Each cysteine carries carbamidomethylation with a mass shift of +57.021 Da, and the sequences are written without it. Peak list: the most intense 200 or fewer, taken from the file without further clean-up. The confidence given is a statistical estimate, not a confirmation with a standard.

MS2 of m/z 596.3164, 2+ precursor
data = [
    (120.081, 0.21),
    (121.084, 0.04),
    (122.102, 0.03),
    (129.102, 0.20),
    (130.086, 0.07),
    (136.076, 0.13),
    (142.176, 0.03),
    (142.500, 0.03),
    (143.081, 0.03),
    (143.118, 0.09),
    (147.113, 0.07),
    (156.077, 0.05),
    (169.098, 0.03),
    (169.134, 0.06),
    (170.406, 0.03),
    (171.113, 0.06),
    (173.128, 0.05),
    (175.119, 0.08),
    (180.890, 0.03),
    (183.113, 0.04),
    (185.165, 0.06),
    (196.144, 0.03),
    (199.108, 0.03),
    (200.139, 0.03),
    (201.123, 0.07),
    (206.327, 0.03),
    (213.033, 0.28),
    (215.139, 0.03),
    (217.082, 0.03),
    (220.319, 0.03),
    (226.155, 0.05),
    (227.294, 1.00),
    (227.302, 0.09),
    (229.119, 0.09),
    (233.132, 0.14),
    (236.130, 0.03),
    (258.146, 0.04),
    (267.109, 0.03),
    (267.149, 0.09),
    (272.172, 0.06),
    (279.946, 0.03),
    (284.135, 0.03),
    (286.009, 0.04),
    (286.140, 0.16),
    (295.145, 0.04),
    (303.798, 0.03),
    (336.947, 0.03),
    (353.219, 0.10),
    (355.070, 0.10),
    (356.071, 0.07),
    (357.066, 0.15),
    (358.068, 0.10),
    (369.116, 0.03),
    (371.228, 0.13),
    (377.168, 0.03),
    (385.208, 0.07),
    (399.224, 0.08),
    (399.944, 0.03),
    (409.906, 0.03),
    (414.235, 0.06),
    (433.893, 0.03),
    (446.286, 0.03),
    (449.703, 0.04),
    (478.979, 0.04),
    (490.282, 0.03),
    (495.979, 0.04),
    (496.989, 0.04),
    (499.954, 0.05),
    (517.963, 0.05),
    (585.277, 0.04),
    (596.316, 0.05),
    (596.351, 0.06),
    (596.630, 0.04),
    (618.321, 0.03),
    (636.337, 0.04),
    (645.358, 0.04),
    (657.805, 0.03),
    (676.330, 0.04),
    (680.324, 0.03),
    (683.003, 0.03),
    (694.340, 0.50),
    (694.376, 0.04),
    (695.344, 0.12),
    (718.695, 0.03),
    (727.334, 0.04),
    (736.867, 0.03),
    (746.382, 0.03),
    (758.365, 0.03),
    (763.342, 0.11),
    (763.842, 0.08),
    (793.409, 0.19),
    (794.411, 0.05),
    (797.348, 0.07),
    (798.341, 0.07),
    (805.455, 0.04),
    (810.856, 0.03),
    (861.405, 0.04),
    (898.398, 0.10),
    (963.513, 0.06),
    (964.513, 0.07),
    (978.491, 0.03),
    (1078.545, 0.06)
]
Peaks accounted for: 147.113 y1 +K; 694.340 y6; 793.409 y7 +V; 963.513 y9 +GL; 1078.545 y10 +D; 229.119 b2 +LD; 286.140 b3 +G; 399.224 b4 +L; 129.102 y1-H2O; 130.086 y1-NH3; 676.330 y6-H2O; 201.123 a2; 258.146 a3; 371.228 a4; 596.316 precursor++; 385.208 internal DGLV; 136.076 imm. Y; 695.344 y6 isotope; 794.411 y7 isotope; 964.513 y9 isotope
Likeliest peptide: LDGLVPSYAEK [0.99]
Precursor error: -0.0 ppm
Share of listed intensity explained: 30%
Backbone bonds with an ion: 6 of 10
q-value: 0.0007
Source protein: Anthrax toxin receptor 2 (ANTXR2, P58335)
Residues: 151-161

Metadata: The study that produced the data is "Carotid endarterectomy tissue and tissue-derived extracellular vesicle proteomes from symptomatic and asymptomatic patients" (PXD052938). Organism(s): Homo sapiens. Carotid endarterectomy specimens from symptomatic and asymptomatic patients were dissected into the maximally diseased plaque zone and adjacent marginal zones. Extracellular vesicles were isolated from each region and profiled by label-free proteomics alongside a subset of intact tissues. The aim is to see how the plaque vesicle proteome differs by symptom status and tissue region. The digestion used trypsin. The spectra come from Orbitrap Exploris 480, and fragmentation was by HCD.